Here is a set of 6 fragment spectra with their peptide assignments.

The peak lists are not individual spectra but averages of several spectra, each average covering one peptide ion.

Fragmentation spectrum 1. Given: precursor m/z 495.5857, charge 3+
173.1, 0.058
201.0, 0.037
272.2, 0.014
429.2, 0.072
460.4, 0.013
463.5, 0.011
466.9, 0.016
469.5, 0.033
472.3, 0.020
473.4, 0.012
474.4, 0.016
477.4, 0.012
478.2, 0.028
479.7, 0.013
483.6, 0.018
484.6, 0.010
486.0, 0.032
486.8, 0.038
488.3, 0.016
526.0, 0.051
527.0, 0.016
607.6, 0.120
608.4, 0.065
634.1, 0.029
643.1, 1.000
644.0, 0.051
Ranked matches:
  SLAYIHASGIC[Carbamidomethyl]HR: 0.90
Calculated mass: 1483.7354 Da
Matched peaks:
173.1, 0.058 a(2)
201.0, 0.037 b(2)
272.2, 0.014 none
429.2, 0.072 y(11) 3+
460.4, 0.013 none
463.5, 0.011 none
466.9, 0.016 none
469.5, 0.033 y(8) 2+
472.3, 0.020 none
473.4, 0.012 none
474.4, 0.016 none
477.4, 0.012 none
478.2, 0.028 none
479.7, 0.013 none
483.6, 0.018 none
484.6, 0.010 none
486.0, 0.032 none
486.8, 0.038 none
488.3, 0.016 none
526.0, 0.051 y(9) 2+
527.0, 0.016 none
607.6, 0.120 y(10) 2+
608.4, 0.065 none
634.1, 0.029 none
643.1, 1.000 y(11) 2+
644.0, 0.051 none

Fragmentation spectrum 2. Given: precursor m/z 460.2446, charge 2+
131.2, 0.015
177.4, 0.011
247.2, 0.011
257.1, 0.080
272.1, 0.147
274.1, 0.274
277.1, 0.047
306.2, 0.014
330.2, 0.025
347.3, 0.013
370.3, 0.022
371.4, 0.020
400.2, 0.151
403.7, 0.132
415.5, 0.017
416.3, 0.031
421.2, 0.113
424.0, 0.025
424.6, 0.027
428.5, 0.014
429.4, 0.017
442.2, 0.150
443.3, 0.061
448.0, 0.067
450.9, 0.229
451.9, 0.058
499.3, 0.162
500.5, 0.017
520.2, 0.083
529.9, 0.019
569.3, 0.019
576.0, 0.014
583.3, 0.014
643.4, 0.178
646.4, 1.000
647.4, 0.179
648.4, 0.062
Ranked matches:
  LC[Carbamidomethyl]FVQPR: 0.99
Calculated mass: 918.4746 Da
Matched peaks:
131.2, 0.015 none
177.4, 0.011 none
247.2, 0.011 none
257.1, 0.080 b(2)-NH3
272.1, 0.147 y(2)
274.1, 0.274 b(2)
277.1, 0.047 none
306.2, 0.014 none
330.2, 0.025 none
347.3, 0.013 none
370.3, 0.022 none
371.4, 0.020 none
400.2, 0.151 y(3)
403.7, 0.132 y(6) 2+
415.5, 0.017 none
416.3, 0.031 none
421.2, 0.113 b(3)
424.0, 0.025 none
424.6, 0.027 none
428.5, 0.014 none
429.4, 0.017 none
442.2, 0.150 none
443.3, 0.061 none
448.0, 0.067 none
450.9, 0.229 none
451.9, 0.058 none
499.3, 0.162 y(4)
500.5, 0.017 none
520.2, 0.083 b(4)
529.9, 0.019 none
569.3, 0.019 none
576.0, 0.014 none
583.3, 0.014 none
643.4, 0.178 none
646.4, 1.000 y(5)
647.4, 0.179 y(5) isotope
648.4, 0.062 none

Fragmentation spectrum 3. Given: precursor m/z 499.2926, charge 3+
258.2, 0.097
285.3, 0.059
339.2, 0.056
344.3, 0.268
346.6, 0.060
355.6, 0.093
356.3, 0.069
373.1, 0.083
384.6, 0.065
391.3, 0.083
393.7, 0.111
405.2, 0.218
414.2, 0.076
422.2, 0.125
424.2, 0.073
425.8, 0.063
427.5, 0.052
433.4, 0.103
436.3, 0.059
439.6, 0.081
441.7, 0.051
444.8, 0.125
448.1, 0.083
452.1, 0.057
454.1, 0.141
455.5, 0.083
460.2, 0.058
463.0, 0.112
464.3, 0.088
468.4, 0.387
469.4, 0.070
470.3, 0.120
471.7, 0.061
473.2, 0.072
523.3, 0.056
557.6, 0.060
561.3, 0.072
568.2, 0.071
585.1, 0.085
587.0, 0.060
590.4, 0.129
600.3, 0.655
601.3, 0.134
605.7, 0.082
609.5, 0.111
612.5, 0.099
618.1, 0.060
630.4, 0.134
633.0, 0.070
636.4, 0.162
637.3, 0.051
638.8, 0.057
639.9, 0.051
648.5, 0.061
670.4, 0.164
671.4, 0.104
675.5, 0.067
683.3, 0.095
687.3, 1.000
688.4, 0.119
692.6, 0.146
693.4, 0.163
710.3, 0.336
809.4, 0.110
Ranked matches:
  ILAPLTTVGNPPFR: 0.90
Calculated mass: 1494.8558 Da
Matched peaks:
258.2, 0.097 none
285.3, 0.059 none
339.2, 0.056 none
344.3, 0.268 y(6) 2+
346.6, 0.060 none
355.6, 0.093 b(7) 2+
356.3, 0.069 none
373.1, 0.083 none
384.6, 0.065 none
391.3, 0.083 none
393.7, 0.111 y(7) 2+
405.2, 0.218 b(8) 2+
414.2, 0.076 none
422.2, 0.125 none
424.2, 0.073 none
425.8, 0.063 none
427.5, 0.052 none
433.4, 0.103 none
436.3, 0.059 none
439.6, 0.081 none
441.7, 0.051 none
444.8, 0.125 none
448.1, 0.083 none
452.1, 0.057 none
454.1, 0.141 none
455.5, 0.083 none
460.2, 0.058 none
463.0, 0.112 none
464.3, 0.088 none
468.4, 0.387 none
469.4, 0.070 none
470.3, 0.120 none
471.7, 0.061 none
473.2, 0.072 none
523.3, 0.056 none
557.6, 0.060 none
561.3, 0.072 none
568.2, 0.071 none
585.1, 0.085 none
587.0, 0.060 none
590.4, 0.129 none
600.3, 0.655 y(11) 2+
601.3, 0.134 none
605.7, 0.082 none
609.5, 0.111 b(6)
612.5, 0.099 none
618.1, 0.060 none
630.4, 0.134 y(5)
633.0, 0.070 none
636.4, 0.162 none
637.3, 0.051 none
638.8, 0.057 none
639.9, 0.051 none
648.5, 0.061 none
670.4, 0.164 none
671.4, 0.104 none
675.5, 0.067 none
683.3, 0.095 none
687.3, 1.000 y(6)
688.4, 0.119 y(6) isotope
692.6, 0.146 none
693.4, 0.163 none
710.3, 0.336 b(7)
809.4, 0.110 b(8)

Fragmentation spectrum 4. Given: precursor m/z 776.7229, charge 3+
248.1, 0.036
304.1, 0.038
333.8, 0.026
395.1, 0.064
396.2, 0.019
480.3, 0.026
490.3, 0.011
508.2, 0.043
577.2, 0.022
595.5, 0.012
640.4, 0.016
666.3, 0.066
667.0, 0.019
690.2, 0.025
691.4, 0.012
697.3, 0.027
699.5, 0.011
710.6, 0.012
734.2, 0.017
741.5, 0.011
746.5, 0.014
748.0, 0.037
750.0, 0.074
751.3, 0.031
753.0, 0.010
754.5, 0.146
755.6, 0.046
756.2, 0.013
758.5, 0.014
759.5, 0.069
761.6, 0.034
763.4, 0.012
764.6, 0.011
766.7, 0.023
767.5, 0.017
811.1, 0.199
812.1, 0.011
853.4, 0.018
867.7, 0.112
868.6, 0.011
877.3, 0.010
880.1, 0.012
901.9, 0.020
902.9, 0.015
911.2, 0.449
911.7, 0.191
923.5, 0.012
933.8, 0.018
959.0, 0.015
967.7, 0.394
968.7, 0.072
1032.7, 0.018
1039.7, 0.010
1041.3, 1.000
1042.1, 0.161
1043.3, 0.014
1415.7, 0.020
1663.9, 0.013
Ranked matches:
  SC[Carbamidomethyl]FISILDIIQGEADPADVHK: 0.90
Calculated mass: 2327.1467 Da
Matched peaks:
248.1, 0.036 b(2)
304.1, 0.038 none
333.8, 0.026 y(6) 2+
395.1, 0.064 b(3)
396.2, 0.019 b(3) isotope
480.3, 0.026 none
490.3, 0.011 none
508.2, 0.043 b(4)
577.2, 0.022 b(5)-H2O
595.5, 0.012 none
640.4, 0.016 none
666.3, 0.066 y(6)
667.0, 0.019 none
690.2, 0.025 b(6)-H2O
691.4, 0.012 none
697.3, 0.027 y(13) 2+
699.5, 0.011 none
710.6, 0.012 none
734.2, 0.017 none
741.5, 0.011 none
746.5, 0.014 none
748.0, 0.037 y(20) 3+
750.0, 0.074 none
751.3, 0.031 none
753.0, 0.010 none
754.5, 0.146 y(14) 2+
755.6, 0.046 none
756.2, 0.013 none
758.5, 0.014 none
759.5, 0.069 none
761.6, 0.034 none
763.4, 0.012 none
764.6, 0.011 none
766.7, 0.023 none
767.5, 0.017 none
811.1, 0.199 y(15) 2+
812.1, 0.011 none
853.4, 0.018 none
867.7, 0.112 y(16) 2+
868.6, 0.011 none
877.3, 0.010 none
880.1, 0.012 none
901.9, 0.020 y(17)-H2O 2+
902.9, 0.015 none
911.2, 0.449 y(17) 2+
911.7, 0.191 none
923.5, 0.012 none
933.8, 0.018 none
959.0, 0.015 none
967.7, 0.394 y(18) 2+
968.7, 0.072 none
1032.7, 0.018 none
1039.7, 0.010 none
1041.3, 1.000 y(19) 2+
1042.1, 0.161 none
1043.3, 0.014 none
1415.7, 0.020 none
1663.9, 0.013 none

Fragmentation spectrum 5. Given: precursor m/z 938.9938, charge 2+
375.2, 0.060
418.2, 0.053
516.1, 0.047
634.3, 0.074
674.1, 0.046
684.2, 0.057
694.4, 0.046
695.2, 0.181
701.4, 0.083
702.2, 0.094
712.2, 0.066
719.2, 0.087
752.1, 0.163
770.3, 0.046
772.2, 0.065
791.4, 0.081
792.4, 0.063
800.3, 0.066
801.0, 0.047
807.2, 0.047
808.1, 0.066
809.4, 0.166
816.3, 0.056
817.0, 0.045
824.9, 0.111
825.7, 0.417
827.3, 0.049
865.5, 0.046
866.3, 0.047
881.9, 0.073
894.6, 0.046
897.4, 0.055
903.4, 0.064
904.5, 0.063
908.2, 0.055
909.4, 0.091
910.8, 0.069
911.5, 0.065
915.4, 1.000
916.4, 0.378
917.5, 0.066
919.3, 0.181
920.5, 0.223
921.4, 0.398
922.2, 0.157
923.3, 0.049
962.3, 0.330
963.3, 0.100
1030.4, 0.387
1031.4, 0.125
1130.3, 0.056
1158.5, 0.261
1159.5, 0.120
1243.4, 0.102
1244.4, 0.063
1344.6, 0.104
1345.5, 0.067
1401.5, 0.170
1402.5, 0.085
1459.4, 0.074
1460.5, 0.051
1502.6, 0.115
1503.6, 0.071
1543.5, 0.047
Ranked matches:
  NLFTGWKDPALSETGIK: 0.99
Calculated mass: 1875.9731 Da
Matched peaks:
375.2, 0.060 b(3)
418.2, 0.053 y(4)
516.1, 0.047 b(5)-NH3
634.3, 0.074 y(6)
674.1, 0.046 none
684.2, 0.057 none
694.4, 0.046 none
695.2, 0.181 none
701.4, 0.083 y(13) 2+
702.2, 0.094 b(6)-NH3
712.2, 0.066 none
719.2, 0.087 b(6)
752.1, 0.163 y(14) 2+
770.3, 0.046 none
772.2, 0.065 none
791.4, 0.081 none
792.4, 0.063 none
800.3, 0.066 y(8)-H2O
801.0, 0.047 none
807.2, 0.047 none
808.1, 0.066 none
809.4, 0.166 b(15) 2+
816.3, 0.056 y(15)-H2O 2+
817.0, 0.045 none
824.9, 0.111 none
825.7, 0.417 y(15) 2+
827.3, 0.049 none
865.5, 0.046 none
866.3, 0.047 none
881.9, 0.073 y(16) 2+
894.6, 0.046 none
897.4, 0.055 y(9)-H2O
903.4, 0.064 none
904.5, 0.063 none
908.2, 0.055 none
909.4, 0.091 none
910.8, 0.069 none
911.5, 0.065 none
915.4, 1.000 y(9)
916.4, 0.378 y(9) isotope
917.5, 0.066 none
919.3, 0.181 none
920.5, 0.223 none
921.4, 0.398 none
922.2, 0.157 none
923.3, 0.049 none
962.3, 0.330 b(8)
963.3, 0.100 b(8) isotope
1030.4, 0.387 y(10)
1031.4, 0.125 y(10) isotope
1130.3, 0.056 b(10)
1158.5, 0.261 y(11)
1159.5, 0.120 y(11) isotope
1243.4, 0.102 b(11)
1244.4, 0.063 b(11) isotope
1344.6, 0.104 y(12)
1345.5, 0.067 y(12) isotope
1401.5, 0.170 y(13)
1402.5, 0.085 y(13) isotope
1459.4, 0.074 none
1460.5, 0.051 none
1502.6, 0.115 y(14)
1503.6, 0.071 y(14) isotope
1543.5, 0.047 none

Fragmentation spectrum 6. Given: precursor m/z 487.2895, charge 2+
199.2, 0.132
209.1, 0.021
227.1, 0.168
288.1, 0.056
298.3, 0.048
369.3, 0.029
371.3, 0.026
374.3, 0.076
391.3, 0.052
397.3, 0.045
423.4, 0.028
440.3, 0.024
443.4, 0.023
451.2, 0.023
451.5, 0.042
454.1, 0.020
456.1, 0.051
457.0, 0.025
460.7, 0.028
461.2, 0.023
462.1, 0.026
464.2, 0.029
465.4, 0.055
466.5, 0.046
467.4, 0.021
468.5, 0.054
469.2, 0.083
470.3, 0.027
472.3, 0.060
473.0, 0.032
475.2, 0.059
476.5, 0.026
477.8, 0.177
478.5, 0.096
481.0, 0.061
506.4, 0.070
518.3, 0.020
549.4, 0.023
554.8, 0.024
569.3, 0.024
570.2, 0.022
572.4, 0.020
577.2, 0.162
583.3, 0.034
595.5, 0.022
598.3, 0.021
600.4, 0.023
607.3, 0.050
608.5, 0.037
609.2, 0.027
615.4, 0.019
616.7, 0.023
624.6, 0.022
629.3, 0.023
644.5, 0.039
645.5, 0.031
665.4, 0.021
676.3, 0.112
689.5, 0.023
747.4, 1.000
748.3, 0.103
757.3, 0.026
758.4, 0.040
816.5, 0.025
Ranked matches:
  LIAVADPFK: 0.99
Calculated mass: 972.5644 Da
Matched peaks:
199.2, 0.132 a(2)
209.1, 0.021 b(2)-H2O
227.1, 0.168 b(2)
288.1, 0.056 none
298.3, 0.048 b(3)
369.3, 0.029 none
371.3, 0.026 none
374.3, 0.076 none
391.3, 0.052 y(3)
397.3, 0.045 b(4)
423.4, 0.028 none
440.3, 0.024 none
443.4, 0.023 none
451.2, 0.023 none
451.5, 0.042 none
454.1, 0.020 none
456.1, 0.051 none
457.0, 0.025 none
460.7, 0.028 none
461.2, 0.023 none
462.1, 0.026 none
464.2, 0.029 none
465.4, 0.055 none
466.5, 0.046 none
467.4, 0.021 none
468.5, 0.054 none
469.2, 0.083 none
470.3, 0.027 none
472.3, 0.060 none
473.0, 0.032 none
475.2, 0.059 none
476.5, 0.026 none
477.8, 0.177 none
478.5, 0.096 prec-H2O 2+
481.0, 0.061 none
506.4, 0.070 none
518.3, 0.020 none
549.4, 0.023 none
554.8, 0.024 none
569.3, 0.024 none
570.2, 0.022 none
572.4, 0.020 none
577.2, 0.162 y(5)
583.3, 0.034 b(6)
595.5, 0.022 none
598.3, 0.021 none
600.4, 0.023 none
607.3, 0.050 none
608.5, 0.037 none
609.2, 0.027 none
615.4, 0.019 none
616.7, 0.023 none
624.6, 0.022 none
629.3, 0.023 none
644.5, 0.039 none
645.5, 0.031 none
665.4, 0.021 none
676.3, 0.112 y(6)
689.5, 0.023 none
747.4, 1.000 y(7)
748.3, 0.103 y(7) isotope
757.3, 0.026 none
758.4, 0.040 none
816.5, 0.025 none

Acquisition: The origin of the sample is Schizosaccharomyces pombe. Peptide fragmentation: CID. Fragment tolerance: 0.5 m/z.